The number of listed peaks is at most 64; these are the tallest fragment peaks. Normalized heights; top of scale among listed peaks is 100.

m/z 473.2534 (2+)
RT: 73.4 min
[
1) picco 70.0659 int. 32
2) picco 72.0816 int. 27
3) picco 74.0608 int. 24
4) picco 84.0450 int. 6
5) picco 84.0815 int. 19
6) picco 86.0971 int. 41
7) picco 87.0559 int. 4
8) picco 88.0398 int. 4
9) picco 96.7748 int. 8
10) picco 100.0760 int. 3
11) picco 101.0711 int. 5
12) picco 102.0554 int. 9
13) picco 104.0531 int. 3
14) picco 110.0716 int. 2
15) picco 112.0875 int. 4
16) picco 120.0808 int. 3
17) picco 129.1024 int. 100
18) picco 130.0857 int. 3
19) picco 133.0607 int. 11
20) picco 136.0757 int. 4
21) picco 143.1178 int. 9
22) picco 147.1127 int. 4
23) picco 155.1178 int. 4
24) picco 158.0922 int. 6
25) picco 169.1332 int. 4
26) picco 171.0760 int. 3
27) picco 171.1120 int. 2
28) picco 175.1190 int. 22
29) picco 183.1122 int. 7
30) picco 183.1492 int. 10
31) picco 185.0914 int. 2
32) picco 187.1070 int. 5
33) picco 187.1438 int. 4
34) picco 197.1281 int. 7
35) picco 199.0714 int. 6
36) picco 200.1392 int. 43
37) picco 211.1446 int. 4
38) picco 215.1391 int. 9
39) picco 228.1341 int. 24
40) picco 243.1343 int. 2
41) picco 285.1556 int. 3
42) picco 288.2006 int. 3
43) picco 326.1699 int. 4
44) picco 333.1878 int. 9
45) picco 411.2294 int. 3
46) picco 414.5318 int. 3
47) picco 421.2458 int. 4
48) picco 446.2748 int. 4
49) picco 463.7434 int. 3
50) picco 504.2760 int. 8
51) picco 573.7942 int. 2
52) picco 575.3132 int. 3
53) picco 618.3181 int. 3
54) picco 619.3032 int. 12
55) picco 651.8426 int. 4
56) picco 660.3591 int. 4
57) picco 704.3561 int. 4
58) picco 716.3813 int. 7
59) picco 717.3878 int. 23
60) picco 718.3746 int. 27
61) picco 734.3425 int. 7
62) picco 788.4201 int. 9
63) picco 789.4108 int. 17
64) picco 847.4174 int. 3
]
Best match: [Carbamidomethyl]-VAVDSIER
Probability: 85%
Could also be: none
Elemental formula: C39H68N12O15; Monoisotopic mass: 944.4927 Da; Matched intensity: 57%; Precursor neutral mass: 944.492 Da; Order taken from the database: S5-E7
Annotation: 72.0816 Imm-V, 84.0450 Imm-E-H2O, 86.0971 Imm-L/I, 88.0398 Imm-D, 102.0554 Imm-E, 112.0875 Imm-R-NH3, 129.1024 a1, 143.1178 internal AV-CO, 158.0922 y1-NH3, 171.1120 internal AV, 175.1190 y1, 200.1392 a2, 215.1391 internal IE-CO, 228.1341 b2, 243.1343 internal IE, 504.2760 y4, 619.3032 y5, 718.3746 y6, 789.4108 y7

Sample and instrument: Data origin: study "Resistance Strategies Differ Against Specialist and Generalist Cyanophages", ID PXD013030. The sample: organism: Synechococcus; treatment: cyanophage infection. The enzyme used for digestion was trypsin. Peptides were fragmented with HCD and the spectra were recorded on Q Exactive.